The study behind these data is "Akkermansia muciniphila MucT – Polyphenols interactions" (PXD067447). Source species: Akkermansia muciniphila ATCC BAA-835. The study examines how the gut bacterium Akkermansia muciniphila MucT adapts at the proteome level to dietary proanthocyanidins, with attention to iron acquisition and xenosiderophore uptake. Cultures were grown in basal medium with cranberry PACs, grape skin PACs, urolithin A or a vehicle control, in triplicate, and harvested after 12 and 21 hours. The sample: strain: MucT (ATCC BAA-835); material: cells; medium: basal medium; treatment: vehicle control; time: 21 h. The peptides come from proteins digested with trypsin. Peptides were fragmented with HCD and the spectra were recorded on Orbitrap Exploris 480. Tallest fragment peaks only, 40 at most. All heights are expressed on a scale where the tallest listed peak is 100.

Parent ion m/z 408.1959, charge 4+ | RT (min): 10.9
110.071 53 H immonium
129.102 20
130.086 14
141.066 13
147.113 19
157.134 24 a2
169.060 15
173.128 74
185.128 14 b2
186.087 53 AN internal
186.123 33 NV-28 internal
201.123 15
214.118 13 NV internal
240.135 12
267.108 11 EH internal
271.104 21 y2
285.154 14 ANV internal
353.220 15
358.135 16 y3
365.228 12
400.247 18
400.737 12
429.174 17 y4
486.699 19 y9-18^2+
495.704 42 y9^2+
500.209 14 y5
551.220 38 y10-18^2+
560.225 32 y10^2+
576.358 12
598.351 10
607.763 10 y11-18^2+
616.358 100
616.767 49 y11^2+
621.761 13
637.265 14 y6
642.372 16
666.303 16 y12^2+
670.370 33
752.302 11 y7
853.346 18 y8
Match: IANVIEHTDHAASHD
ID confidence: confident, 99%
Molecular formula: C68H104N22O25; Precursor error: +0.1 ppm; Intensity explained: 56%; Protein match: UDP-N-acetylglucosamine--N-acetylmuramyl-(pentapeptide) pyrophosphoryl-undecaprenol N-acetylglucosamine transferase (murG, B2UPW1); Position in protein: 360-374; Precursor neutral mass: 1628.754 Da